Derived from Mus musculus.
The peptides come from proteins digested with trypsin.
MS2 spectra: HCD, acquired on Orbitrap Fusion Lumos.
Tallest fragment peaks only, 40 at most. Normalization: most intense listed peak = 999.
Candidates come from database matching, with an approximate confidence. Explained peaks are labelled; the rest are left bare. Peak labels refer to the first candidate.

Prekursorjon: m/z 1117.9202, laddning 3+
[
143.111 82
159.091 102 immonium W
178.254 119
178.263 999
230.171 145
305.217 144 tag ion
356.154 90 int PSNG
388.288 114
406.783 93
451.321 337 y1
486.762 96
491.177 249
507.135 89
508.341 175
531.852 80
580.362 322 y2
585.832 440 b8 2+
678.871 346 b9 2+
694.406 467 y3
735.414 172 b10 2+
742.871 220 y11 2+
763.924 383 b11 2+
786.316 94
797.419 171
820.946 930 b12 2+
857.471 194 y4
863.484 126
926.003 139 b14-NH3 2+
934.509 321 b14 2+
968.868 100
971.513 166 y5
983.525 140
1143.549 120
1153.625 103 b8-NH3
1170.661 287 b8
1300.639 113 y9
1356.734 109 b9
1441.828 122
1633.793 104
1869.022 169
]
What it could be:
* [+304.2071]-QRPGQGLEWIGNINPSNGGTNYNEK[+304.2071] | firm
Mods: a TMTpro tag on the N-terminus and a TMTpro tag on K25
Chemical formula: C133[13C]14H229N39[15N]4O46
Precursor error: +4.0 ppm
Matched intensity: 61%
Cleavages seen: 12 of 24
Observed mass: 3350.739 Da
Order not shown by the fragments: Q1-E8, I13-N14, P15-S16, N17-T20